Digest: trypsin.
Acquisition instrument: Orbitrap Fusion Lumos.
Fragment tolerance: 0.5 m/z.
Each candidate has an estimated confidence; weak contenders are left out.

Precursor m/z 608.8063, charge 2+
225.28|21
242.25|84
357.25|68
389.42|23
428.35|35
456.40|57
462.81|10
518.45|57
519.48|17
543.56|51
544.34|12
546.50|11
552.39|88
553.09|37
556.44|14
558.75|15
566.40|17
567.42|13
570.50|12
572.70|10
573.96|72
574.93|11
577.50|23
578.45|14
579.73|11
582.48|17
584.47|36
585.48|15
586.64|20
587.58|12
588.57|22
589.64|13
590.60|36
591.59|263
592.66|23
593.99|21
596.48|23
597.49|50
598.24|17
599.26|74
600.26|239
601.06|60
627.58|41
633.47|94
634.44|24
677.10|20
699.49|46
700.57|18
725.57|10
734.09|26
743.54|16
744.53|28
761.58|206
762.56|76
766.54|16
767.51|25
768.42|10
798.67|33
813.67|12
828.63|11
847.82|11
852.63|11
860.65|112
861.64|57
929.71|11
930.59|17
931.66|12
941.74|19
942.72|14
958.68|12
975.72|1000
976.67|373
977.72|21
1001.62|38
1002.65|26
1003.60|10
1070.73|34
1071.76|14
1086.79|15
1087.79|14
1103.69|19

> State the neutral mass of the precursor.
From (m/z − 1.00728) × 2 we get 1215.598 Da.

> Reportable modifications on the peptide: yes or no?
None.

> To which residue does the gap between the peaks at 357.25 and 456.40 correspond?
The distance between the peaks is 99.15, which fits the residue mass of valine (V), 99.07.

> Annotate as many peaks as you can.
y3 (389.42) | y4 (518.45) | y5 (633.47) | y6 (761.58) | y7 (860.65) | y8 (975.72) | y9²⁺ (552.39) | b2 (242.25) | b3 (357.25) | b4 (456.40) | b5 (584.47) | b6 (699.49) | b9 (1070.73) | y6-NH3 (744.53) | b2-NH3 (225.28) | a4 (428.35) | precursor-H2O²⁺ (600.26) | y4 isotope (519.48) | b5 isotope (585.48) | y5 isotope (634.44) | b6 isotope (700.57) | y6 isotope (762.56) | y7 isotope (861.64) | y8 isotope (976.67) | b9 isotope (1071.76)

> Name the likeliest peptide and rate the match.
LQDVQDELEK, confident, 99%

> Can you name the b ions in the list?
b2, b3, b4, b5, b6 and b9.

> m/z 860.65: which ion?
The ion at m/z 860.65 is y7, corresponding to the last 7 residues (VQDELEK), charge 1+.

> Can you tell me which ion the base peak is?
For m/z 975.72, the assignment is y8: the last 8 residues (DVQDELEK), charge 1+.